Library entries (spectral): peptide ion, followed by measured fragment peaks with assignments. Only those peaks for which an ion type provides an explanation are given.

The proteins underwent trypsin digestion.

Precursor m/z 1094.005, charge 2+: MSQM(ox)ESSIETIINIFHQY
-----
101.071 = 19.78% [imm Q]
347.139 = 16.19% [b3+]
447.200 = 42.53% [y3+]
594.268 = 44.02% [y4+]
623.221 = 24.74% [b5+]
692.239 = 11.69% [b6-H2O+]
707.353 = 23.83% [y5+]
710.248 = 13.22% [b6+]
779.266 = 12.24% [b7-H2O+]
821.395 = 88.28% [y6+]
892.350 = 18.07% [b8-H2O+]
934.478 = 90.19% [y7+]
1047.565 = 36.47% [y8+]
1122.444 = 14.39% [b10-H2O+]
1148.611 = 62.99% [y9+]
1235.536 = 14.56% [b11-H2O+]
1277.654 = 100.00% [y10+]
1390.735 = 35.50% [y11+]
1477.769 = 46.34% [y12+]
1564.801 = 50.34% [y13+]
1693.841 = 21.50% [y14+]
1950.924 = 18.35% [y16-H2O+]
-----
Certainty: confident

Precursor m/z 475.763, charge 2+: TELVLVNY
-----
136.076 = 98.16% [imm Y]
182.081 = 53.99% [y1+]
203.104 = 40.39% [a2+]
231.098 = 57.58% [b2+]
279.096 = 22.81% [y2-NH3+]
296.123 = 23.08% [y2+]
344.182 = 100.00% [b3+]
415.255 = 21.21% [a4+]
425.238 = 18.25% [b4-H2O+]
443.250 = 65.97% [b4+]
-----
Certainty: confident

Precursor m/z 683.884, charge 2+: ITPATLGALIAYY
-----
136.076 = 100.00% [imm Y]
182.082 = 21.14% [y1+]
187.142 = 14.11% [a2+]
215.139 = 12.36% [b2+]
252.135 = 8.42% [TPA-H2O internal]
270.146 = 7.12% [TPA internal]
345.145 = 23.50% [y2+]
365.220 = 11.17% [b4-H2O+]
383.231 = 5.40% [b4+]
511.291 = 13.23% [PATLGA internal]
707.411 = 7.80% [b8-H2O+]
725.419 = 17.75% [b8+]
820.498 = 7.01% [b9-H2O+]
838.505 = 17.31% [b9+]
-----
Certainty: confident

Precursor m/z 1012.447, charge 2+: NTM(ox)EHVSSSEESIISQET
-----
216.098 = 37.16% [b2+]
231.098 = 24.60% [y2-H2O+]
249.108 = 10.41% [y2+]
258.110 = 10.98% [QE internal]
359.155 = 15.90% [y3-H2O+]
446.186 = 15.11% [y4-H2O+]
458.225 = 10.64% [ISQE internal]
464.199 = 11.92% [y4+]
629.234 = 13.75% [b5+]
728.303 = 24.33% [b6+]
815.339 = 12.88% [b7+]
1118.435 = 13.17% [b10+]
1247.484 = 18.77% [b11+]
1316.505 = 100.00% [b12-H2O+]
1334.519 = 57.40% [b12+]
1419.610 = 9.61% [a13+]
1429.590 = 16.84% [b13-H2O+]
1447.606 = 32.54% [b13+]
1560.691 = 29.19% [b14+]
-----
Certainty: confident